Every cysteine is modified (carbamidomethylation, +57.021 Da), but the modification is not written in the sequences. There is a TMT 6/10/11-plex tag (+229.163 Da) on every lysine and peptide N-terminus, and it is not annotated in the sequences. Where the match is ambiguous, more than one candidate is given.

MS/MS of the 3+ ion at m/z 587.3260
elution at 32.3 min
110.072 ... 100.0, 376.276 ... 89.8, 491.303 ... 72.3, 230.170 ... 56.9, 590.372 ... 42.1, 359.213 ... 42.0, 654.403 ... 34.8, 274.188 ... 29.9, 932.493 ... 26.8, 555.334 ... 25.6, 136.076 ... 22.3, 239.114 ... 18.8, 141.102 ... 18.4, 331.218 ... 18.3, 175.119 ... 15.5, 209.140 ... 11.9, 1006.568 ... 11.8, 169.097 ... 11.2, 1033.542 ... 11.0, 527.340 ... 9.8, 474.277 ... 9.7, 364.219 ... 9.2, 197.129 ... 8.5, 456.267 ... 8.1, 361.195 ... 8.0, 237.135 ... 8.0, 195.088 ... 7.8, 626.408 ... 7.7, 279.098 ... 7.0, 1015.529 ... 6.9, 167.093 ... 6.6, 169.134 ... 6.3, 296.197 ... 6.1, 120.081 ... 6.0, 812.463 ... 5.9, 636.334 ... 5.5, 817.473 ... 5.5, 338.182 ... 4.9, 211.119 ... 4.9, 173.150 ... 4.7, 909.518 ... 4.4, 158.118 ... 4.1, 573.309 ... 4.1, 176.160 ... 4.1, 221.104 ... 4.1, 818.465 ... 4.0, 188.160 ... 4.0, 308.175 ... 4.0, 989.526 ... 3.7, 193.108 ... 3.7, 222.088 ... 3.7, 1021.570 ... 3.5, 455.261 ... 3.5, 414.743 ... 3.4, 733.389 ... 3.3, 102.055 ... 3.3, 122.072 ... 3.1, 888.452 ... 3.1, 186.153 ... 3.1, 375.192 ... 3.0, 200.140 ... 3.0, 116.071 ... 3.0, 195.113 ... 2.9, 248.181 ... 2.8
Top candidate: EPVVYDTHVN(+0.98)K (secure)
Modified residues: deamidation on N10
Chemical formula: C74[13C]8H128N16[15N]2O24
Calculated mass: 1758.9558 Da
Order taken from the database: none
Peaks accounted for: 102.055 -> imm(E); 110.072 -> imm(H); 136.076 -> imm(Y); 169.134 -> int. PV-28; 197.129 -> int. PV; 209.140 -> int. HV-28; 211.119 -> int. TH-28; 221.104 -> int. TH-18; 230.170 -> cleaved tag; 237.135 -> int. HV; 239.114 -> int. TH; 279.098 -> int. YD; 296.197 -> int. PVV; 331.218 -> a1; 338.182 -> int. THV; 359.213 -> b1; 364.219 -> y4^2; 376.276 -> y1; 414.743 -> y5^2; 456.267 -> b2; 474.277 -> y2-17; 491.303 -> y2; 527.340 -> a3; 555.334 -> b3; 590.372 -> y3; 626.408 -> a4; 654.403 -> b4; 817.473 -> b5; 932.493 -> b6; 1015.529 -> b7-18; 1033.542 -> b7

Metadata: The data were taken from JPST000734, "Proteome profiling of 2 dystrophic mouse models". The specimen is from Mus musculus. Conditions of this sample: strain: C57BL/6 background; material: tibialis anterior muscle; health: mixed: healthy and Duchenne muscular dystrophy models; time: 80 weeks of age; multiplexed genotypes: wild type, mdx, mdx52 (3 mice each); fraction: IEF fraction 38. Proteins were cut into peptides with trypsin. Spectra were recorded on Q Exactive using HCD fragmentation.